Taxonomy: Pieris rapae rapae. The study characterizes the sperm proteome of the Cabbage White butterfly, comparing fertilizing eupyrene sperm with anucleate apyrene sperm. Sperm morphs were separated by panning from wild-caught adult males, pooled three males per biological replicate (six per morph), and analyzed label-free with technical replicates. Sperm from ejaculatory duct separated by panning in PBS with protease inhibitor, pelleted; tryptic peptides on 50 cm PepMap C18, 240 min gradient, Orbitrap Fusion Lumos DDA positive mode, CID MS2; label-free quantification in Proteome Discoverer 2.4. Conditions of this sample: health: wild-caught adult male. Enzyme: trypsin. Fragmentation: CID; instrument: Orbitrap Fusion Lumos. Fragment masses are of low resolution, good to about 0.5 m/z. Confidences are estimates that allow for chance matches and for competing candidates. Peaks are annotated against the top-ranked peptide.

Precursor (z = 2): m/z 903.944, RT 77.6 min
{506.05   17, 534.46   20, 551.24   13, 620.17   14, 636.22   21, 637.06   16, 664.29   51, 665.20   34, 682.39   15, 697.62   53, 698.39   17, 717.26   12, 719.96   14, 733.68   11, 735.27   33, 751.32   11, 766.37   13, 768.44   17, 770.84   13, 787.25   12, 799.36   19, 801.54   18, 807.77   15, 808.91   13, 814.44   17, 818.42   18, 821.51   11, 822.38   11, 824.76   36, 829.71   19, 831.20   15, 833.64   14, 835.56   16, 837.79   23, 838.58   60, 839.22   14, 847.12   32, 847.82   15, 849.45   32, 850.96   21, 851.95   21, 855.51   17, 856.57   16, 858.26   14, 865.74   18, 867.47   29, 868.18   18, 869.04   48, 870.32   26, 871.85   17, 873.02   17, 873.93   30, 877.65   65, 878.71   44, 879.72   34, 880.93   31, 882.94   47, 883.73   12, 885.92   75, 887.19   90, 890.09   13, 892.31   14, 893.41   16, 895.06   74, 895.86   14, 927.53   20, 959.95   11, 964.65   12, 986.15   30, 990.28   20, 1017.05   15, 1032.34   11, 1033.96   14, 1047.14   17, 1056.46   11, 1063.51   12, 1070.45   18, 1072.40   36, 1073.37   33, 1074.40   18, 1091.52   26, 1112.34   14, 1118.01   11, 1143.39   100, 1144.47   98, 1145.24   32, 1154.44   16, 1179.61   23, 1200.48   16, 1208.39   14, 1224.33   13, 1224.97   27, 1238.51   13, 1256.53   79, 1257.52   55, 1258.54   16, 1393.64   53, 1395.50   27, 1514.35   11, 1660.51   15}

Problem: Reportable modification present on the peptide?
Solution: The answer is no.

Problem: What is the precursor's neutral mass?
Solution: 1805.873 Da, obtained as 2 × (m/z − 1.00728).

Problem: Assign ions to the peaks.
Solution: 799.36 -> y6 | 1072.40 -> y8 +SW | 1143.39 -> y9 +A | 1256.53 -> y10 +L | 1393.64 -> y11 +H | 768.44 -> y13²⁺ +AA | 664.29 -> b7 | 735.27 -> b8 +A | 822.38 -> b9 +S | 717.26 -> b8-H2O | 1091.52 -> b11-H2O | 636.22 -> a7 | 551.24 -> y4 or b6 | 1238.51 -> b12-H2O or y10-H2O | 895.06 -> parent-H2O²⁺ | 1257.52 -> y10 13C

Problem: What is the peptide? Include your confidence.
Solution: AAEAAHLASWTFQEFK, probability 0.99

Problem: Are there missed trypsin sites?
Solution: None were missed.